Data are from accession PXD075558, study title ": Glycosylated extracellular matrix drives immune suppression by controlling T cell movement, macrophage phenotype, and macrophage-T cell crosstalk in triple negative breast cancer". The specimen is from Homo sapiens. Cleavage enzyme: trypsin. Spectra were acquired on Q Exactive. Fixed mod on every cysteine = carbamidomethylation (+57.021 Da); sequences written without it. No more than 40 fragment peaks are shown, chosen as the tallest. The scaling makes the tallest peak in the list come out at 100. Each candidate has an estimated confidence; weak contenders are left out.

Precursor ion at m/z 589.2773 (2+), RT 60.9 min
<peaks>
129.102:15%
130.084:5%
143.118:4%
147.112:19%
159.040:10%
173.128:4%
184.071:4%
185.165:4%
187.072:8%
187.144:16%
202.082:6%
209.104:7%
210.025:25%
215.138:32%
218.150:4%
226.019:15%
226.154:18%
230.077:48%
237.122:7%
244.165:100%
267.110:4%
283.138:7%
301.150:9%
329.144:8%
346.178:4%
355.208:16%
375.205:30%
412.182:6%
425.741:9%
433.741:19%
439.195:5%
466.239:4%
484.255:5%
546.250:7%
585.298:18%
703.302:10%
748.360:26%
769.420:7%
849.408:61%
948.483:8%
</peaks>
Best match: [+43.0058]-DAVTYTEHAK
Confidence: 85%
Mods: carbamylation on the N-terminus
Formula: C50H76N14O19
Monoisotopic mass: 1176.5411 Da
Mass error: -0.9 ppm
Bonds covered: 9 of 9
Protein match: Histone H4 (H4C1, P62805)
Taxon: Homo sapiens
Order taken from the database: none
Annotated peaks:
m/z 129.102: y1-H2O
m/z 130.084: y1-NH3
m/z 147.112: y1
m/z 159.040: b1
m/z 202.082: a2
m/z 209.104: HA internal
m/z 218.150: y2
m/z 230.077: b2
m/z 267.110: EH internal
m/z 301.150: a3
m/z 329.144: b3
m/z 355.208: y3
m/z 412.182: b4-H2O
m/z 439.195: TEHA internal
m/z 466.239: y4-H2O
m/z 484.255: y4
m/z 585.298: y5
m/z 748.360: y6
m/z 849.408: y7
m/z 948.483: y8